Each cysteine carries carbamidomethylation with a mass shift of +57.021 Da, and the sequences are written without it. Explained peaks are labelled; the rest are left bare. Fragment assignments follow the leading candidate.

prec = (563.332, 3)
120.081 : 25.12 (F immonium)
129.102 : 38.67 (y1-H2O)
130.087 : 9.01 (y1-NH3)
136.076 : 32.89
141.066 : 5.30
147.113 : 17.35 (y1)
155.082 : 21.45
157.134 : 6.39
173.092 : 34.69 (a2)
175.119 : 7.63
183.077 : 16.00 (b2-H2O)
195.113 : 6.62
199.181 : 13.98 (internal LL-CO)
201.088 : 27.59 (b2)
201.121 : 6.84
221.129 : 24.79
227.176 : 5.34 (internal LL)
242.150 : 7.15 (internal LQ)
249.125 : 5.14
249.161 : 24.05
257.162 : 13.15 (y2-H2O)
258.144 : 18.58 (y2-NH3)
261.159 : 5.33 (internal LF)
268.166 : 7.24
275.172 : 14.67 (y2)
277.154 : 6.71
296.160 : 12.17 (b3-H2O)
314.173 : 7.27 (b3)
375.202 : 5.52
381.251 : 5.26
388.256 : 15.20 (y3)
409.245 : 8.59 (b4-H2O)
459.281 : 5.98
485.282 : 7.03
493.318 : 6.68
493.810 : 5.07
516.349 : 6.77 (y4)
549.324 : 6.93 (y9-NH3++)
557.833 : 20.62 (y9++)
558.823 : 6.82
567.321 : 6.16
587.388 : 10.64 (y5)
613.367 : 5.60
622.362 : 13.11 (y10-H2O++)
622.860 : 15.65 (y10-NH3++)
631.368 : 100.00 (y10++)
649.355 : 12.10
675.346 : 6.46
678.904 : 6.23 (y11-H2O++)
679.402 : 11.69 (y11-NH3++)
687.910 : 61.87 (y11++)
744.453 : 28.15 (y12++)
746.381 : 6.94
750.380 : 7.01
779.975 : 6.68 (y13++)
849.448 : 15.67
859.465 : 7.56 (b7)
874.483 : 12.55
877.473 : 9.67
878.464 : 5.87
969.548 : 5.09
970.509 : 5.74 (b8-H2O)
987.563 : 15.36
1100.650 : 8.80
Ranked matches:
1) EALLFEREIAKLQK [99%]
Mods: none
Elemental formula: C77H130N20O22
Calculated mass: 1686.9669 Da
Backbone bonds with an ion: 11 of 13
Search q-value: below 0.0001

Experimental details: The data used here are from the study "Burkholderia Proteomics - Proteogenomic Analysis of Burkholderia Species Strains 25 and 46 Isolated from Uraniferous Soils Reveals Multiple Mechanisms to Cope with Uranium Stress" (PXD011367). The sample is from Burkholderia sp. H5.7(2011). Conditions of this sample: strain: SRS-46; genome: SAMN08567954; material: cells; treatment: uranyl nitrate; dose: 1000 µM uranium; time: 1 day; medium: 4 M medium with 0.04% yeast extract. Protease for the digest: trypsin. Analysis was carried out on Q Exactive.